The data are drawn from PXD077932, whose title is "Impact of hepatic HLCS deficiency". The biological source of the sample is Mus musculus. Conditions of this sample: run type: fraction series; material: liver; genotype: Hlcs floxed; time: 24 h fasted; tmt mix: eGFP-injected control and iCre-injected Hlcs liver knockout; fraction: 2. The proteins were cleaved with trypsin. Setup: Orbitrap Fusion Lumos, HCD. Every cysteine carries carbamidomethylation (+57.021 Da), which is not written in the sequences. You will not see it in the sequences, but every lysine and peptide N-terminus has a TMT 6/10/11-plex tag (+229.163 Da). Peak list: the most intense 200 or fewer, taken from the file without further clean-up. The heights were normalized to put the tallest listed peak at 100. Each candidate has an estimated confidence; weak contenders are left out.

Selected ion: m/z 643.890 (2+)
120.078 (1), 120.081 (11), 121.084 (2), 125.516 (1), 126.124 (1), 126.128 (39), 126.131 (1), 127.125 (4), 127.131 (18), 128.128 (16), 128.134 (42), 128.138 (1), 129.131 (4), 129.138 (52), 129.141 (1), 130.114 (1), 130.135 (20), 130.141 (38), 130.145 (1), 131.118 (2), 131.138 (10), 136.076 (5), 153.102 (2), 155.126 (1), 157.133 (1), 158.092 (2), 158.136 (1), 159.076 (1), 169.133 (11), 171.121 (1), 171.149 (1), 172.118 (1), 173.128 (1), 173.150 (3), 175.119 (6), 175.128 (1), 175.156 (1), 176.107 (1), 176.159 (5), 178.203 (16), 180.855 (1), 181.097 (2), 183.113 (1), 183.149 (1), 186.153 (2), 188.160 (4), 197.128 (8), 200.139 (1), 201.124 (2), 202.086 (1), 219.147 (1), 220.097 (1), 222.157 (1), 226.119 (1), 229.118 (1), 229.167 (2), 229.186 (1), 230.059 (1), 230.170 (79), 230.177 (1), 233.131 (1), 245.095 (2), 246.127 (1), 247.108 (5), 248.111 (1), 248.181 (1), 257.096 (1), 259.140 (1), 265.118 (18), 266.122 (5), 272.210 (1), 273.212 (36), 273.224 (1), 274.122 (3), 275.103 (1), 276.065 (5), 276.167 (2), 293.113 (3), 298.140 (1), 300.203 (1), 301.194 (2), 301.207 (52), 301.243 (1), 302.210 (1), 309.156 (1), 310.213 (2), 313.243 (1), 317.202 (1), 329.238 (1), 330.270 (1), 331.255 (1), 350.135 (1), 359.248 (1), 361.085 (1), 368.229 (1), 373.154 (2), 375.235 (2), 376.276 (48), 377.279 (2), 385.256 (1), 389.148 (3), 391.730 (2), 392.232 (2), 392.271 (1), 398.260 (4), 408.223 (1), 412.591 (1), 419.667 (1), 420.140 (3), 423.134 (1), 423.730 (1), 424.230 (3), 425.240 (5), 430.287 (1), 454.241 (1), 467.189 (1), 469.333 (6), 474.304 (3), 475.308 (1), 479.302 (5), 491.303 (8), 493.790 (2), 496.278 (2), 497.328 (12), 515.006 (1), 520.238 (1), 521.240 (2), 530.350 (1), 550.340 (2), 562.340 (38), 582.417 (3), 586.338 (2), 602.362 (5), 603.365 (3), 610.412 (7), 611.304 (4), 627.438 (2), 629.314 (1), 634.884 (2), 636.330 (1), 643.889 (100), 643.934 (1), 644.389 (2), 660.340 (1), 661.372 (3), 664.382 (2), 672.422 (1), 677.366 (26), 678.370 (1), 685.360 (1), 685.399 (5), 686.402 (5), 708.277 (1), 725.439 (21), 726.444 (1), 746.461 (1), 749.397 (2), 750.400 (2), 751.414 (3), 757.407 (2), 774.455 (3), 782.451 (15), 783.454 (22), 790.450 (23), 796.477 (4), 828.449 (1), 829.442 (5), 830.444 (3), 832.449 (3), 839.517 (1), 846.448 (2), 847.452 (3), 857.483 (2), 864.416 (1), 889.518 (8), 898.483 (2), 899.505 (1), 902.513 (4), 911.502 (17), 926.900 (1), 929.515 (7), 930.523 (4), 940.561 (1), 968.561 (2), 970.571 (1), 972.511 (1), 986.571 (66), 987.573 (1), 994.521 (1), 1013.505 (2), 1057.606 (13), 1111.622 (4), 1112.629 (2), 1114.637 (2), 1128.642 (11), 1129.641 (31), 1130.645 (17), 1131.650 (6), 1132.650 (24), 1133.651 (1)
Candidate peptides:
1. APVIDADK (99%)
Molecular formula: C52[13C]8H101N11[15N]2O17; Calculated monoisotopic mass: 1285.7647 Da; Share of listed intensity explained: 66%; Protein: Cytoplasmic dynein 1 heavy chain 1 (Dync1h1, Q9JHU4); Location: 120-127; Organism: Mus musculus; Order not shown by the fragments: none
Assignments:
643.889 → prec²⁺
230.170 → whole tag
986.571 → y7
129.138 → reporter
301.207 → b1
376.276 → y1
128.134 → reporter
126.128 → reporter
130.141 → reporter
562.340 → y3
273.212 → a1
677.366 → y4
790.450 → y5
725.439 → b5
130.135 → reporter
127.131 → reporter
911.502 → b7
128.128 → reporter
497.328 → b3
169.133 → internal PV-CO
131.138 → reporter
491.303 → y2
197.128 → internal PV
889.518 → y6
610.412 → b4
469.333 → a3
425.240 → internal PVID
127.125 → reporter
796.477 → b6
611.304 → internal PVIDAD
398.260 → b2
129.131 → reporter
582.417 → a4
493.790 → y7²⁺
377.279 → y1+i
968.561 → y7-H2O
496.278 → internal PVIDA
201.124 → internal ID-CO
634.884 → prec-H2O²⁺
310.213 → internal PVI
644.389 → prec²⁺+i
660.340 → y4-NH3
987.573 → y7+i
130.145 → reporter
126.124 → reporter
229.118 → internal ID
678.370 → y4+i
128.138 → reporter
726.444 → b5+i
129.141 → reporter
302.210 → b1+i
126.131 → reporter
359.248 → y1-NH3